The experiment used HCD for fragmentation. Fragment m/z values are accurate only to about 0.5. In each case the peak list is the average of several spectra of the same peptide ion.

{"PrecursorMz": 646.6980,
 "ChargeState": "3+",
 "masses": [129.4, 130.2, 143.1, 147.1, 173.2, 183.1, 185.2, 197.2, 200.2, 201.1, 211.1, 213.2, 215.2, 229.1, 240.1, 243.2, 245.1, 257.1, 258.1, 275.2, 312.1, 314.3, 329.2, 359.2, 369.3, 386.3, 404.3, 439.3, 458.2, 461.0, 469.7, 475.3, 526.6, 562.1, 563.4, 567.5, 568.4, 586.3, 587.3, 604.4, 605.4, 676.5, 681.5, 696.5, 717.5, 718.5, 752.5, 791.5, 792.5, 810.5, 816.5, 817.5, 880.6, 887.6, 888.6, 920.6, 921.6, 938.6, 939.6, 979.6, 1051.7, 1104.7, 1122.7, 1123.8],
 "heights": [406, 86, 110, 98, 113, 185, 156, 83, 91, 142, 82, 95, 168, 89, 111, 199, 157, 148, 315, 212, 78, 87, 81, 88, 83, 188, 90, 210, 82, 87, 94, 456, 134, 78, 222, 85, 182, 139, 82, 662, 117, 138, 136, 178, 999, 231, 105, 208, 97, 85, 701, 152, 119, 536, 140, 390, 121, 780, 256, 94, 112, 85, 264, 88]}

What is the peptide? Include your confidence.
{"ELKPILDELAVLEAEQK": "firm"}

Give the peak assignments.
  147.1 y1 +K
  275.2 y2 +Q
  404.3 y3 +E
  475.3 y4 +A
  604.4 y5 +E
  717.5 y6 +L
  359.2 y6++
  816.5 y7 +V
  887.6 y8 +A
  243.2 b2 +EL
  938.6 b8
  1051.7 b9 +L
  526.6 b9++
  1122.7 b10 +A
  562.1 b10++
  386.3 y3-H2O
  586.3 y5-H2O
  563.4 b5-H2O
  676.5 b6-H2O
  791.5 b7-H2O
  920.6 b8-H2O
  461.0 b8-H2O++
  1104.7 b10-H2O
  215.2 a2
  605.4 y5 13C
  718.5 y6 13C
  817.5 y7 13C
  888.6 y8 13C
  921.6 b8-H2O 13C
  939.6 b8 13C
  1123.8 b10 13C

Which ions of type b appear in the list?
b2, b8, b9 and b10.